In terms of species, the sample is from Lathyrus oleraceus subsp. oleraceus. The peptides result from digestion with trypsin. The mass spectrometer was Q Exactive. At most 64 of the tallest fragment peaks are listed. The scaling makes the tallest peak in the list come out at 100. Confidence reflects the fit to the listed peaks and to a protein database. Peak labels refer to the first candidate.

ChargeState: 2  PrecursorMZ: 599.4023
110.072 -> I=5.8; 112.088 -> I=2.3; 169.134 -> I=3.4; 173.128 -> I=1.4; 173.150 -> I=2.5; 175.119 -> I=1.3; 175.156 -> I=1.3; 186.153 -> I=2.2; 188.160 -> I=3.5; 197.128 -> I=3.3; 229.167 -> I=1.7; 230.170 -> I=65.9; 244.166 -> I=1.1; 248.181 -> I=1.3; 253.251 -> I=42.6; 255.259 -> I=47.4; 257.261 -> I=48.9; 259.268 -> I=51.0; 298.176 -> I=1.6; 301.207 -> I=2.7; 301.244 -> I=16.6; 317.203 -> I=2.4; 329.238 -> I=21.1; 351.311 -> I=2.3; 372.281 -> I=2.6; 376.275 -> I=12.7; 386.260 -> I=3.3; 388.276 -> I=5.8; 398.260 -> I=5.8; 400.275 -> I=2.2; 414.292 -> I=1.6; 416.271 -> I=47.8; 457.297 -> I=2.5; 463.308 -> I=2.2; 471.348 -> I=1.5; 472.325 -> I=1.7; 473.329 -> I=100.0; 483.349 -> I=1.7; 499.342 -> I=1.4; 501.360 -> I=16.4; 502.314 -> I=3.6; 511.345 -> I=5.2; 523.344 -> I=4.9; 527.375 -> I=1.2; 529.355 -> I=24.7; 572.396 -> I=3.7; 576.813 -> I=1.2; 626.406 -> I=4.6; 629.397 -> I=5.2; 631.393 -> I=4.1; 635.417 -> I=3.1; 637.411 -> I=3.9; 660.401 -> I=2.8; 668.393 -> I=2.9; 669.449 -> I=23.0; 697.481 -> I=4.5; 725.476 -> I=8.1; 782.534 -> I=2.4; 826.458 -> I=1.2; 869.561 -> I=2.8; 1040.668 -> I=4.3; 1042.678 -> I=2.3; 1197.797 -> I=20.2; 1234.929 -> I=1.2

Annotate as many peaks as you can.
y1 376.275, y2 473.329, y3 572.396, y4 669.449, y5 782.534, y6 869.561, b1 329.238, b2 416.271, b3 529.355, b4 626.406, b5 725.476, b2-H2O 398.260, b3-H2O 511.345, a1 301.244, a2 388.276, a3 501.360, a5 697.481, precursor 1197.797, internal PV-CO 169.134, internal PV 197.128, internal SIP 298.176, cleaved tag 230.170

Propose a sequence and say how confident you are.
(tmt)-VSIPVPK(tmt)
Estimated confidence: 0.99
Other contenders: none close

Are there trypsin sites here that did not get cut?
There are none.

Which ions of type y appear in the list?
y1, y2, y3, y4, y5 and y6.

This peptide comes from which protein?
Coiled-coil domain-containing protein (KIW84_050018, A0A9D5ABG0, Pisum sativum), residues 94 to 100.

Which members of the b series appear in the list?
b1, b2, b3, b4 and b5.